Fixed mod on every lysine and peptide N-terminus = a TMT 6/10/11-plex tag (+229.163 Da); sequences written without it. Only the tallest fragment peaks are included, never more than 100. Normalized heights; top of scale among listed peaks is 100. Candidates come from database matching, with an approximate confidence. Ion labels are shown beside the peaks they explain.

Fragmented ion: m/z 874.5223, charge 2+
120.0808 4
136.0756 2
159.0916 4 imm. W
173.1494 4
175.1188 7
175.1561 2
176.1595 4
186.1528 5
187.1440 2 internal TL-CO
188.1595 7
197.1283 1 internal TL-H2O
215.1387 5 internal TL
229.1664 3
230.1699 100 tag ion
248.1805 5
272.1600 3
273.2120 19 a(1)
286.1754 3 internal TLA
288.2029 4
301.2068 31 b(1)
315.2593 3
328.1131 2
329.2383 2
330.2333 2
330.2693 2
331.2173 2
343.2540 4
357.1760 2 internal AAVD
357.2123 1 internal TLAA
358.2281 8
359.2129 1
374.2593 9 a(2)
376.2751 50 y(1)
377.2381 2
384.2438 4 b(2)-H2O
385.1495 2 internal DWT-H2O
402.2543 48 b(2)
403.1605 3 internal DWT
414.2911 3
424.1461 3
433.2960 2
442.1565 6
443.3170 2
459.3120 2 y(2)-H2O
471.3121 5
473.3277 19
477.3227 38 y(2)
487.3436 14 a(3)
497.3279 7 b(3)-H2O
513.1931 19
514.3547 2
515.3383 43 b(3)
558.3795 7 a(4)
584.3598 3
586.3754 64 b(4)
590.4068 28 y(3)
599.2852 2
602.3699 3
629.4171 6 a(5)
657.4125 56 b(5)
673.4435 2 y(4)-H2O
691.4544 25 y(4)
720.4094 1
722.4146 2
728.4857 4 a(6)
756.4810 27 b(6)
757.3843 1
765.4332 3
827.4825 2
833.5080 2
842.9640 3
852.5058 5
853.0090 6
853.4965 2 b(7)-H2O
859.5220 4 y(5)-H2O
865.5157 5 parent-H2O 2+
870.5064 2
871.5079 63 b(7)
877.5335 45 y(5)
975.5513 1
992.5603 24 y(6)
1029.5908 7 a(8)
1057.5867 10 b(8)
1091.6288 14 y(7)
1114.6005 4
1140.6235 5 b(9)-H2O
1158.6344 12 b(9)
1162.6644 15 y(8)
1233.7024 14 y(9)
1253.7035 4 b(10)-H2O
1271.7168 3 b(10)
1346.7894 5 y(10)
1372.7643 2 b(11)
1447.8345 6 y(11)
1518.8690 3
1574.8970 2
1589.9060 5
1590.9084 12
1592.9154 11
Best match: ATLAAVDWTLTK
How sure: 99%
Mods: only the fixed ones
Formula: C75[13C]8H136N16[15N]2O22
Monoisotopic mass: 1747.0286 Da
Precursor mass error: +0.8 ppm
Cleavages seen: 11 of 11
Residues whose order the peaks leave open: none

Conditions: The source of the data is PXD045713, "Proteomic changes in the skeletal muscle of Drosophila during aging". The sample was obtained from Drosophila melanogaster. Experimental condition: run type: fraction series; strain: w1118; material: thorax (skeletal muscle), male; mixed conditions: age 1 week and 8 weeks; fraction: 7. Protein cleavage by trypsin. For these measurements the instrument was Orbitrap Fusion and fragmentation was done by HCD.